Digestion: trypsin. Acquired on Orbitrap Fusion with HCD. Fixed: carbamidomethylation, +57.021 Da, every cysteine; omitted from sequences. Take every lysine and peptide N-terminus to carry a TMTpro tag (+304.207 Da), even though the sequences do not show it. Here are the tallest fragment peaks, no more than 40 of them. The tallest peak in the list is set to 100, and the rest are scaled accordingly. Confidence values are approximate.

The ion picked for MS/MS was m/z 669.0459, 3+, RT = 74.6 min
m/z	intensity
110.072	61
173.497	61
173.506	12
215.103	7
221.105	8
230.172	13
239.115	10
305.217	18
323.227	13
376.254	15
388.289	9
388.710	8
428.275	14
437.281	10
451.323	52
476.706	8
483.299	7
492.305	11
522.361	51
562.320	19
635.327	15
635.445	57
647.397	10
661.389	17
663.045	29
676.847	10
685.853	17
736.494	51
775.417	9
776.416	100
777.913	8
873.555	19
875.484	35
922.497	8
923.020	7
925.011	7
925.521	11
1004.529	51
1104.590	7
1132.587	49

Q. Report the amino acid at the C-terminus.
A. The residue is lysine (K).

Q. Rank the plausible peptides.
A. AGEVDVEQHTLAK, 99%

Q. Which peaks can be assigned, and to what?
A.
mz,ion
110.072,immonium H
215.103,internal-VD
221.105,internal-HT-18
239.115,internal-HT
305.217,tag ion
376.254,b1
428.275,y5-18^2
437.281,y5^2
451.323,y1
492.305,y6-18^2
522.361,y2
562.320,b3
635.327,b9^2
635.445,y3
661.389,b4
663.045,precursor-18^3
676.847,b10-18^2
685.853,b10^2
736.494,y4
776.416,b5
777.913,b12^2
873.555,y5
875.484,b6
1004.529,b7
1104.590,a8
1132.587,b8

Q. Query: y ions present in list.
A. y1, y2, y3, y4 and y5.

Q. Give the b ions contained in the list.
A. b1, b3, b4, b5, b6, b7, b8, b9, b10 and b12.

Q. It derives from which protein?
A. G2/mitotic-specific cyclin-B2 (Ccnb2, P30276), residues 276 to 288.